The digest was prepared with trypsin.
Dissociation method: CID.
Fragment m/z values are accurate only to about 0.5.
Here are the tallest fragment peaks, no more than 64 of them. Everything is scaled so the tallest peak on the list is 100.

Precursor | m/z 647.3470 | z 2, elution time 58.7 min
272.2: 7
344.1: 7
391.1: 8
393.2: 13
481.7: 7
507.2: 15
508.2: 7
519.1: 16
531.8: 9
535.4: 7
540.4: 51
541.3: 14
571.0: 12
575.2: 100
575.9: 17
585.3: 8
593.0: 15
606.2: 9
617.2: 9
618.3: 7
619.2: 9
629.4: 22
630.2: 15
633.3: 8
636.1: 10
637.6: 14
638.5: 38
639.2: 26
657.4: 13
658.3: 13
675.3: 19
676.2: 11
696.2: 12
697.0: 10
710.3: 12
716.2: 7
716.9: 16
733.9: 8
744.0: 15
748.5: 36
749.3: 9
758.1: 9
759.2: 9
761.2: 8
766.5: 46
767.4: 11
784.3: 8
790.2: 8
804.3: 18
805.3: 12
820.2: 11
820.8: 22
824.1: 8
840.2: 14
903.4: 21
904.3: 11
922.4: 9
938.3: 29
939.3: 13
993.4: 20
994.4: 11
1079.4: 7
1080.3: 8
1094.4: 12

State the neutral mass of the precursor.
1292.679 Da, which is the difference m/z − 1.00728 multiplied by 2.

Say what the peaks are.
y3 +MLK at 391.1; y4 +Q at 519.1; y6 +GV at 675.3; y7 +E at 804.3; y9 +FQ at 1079.4; y9++ at 540.4; b5 at 619.2; b8 +GVQ at 903.4; b3-H2O at 344.1; b6-H2O or y6-NH3 at 658.3; p-H2O++ at 638.5; y7 13C at 805.3; b8 13C at 904.3

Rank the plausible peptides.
{"LTFQEGVQMLK": 0.99}

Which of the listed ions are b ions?
b5 and b8.

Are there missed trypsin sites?
None present.